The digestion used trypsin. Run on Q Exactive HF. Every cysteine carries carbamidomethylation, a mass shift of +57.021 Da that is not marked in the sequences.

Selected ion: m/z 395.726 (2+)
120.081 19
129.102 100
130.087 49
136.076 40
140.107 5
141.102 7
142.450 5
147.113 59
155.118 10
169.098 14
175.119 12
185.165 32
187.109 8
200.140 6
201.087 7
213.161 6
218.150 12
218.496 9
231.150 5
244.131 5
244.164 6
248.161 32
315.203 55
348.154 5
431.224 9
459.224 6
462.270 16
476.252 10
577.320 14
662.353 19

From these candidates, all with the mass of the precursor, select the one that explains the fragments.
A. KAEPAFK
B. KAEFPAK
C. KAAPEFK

(B)

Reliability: 99%
Peak labels:
129.102 y(1)-H2O
147.113 y(1)
315.203 y(3)
130.087 y(1)-NH3
120.081 imm F
662.353 y(6)
462.270 y(4)
169.098 internal-PA
218.150 y(2)
476.252 b(4)
141.102 internal-PA-CO
201.087 internal-AE
200.140 b(2)
459.224 b(4)-NH3
348.154 internal-AEF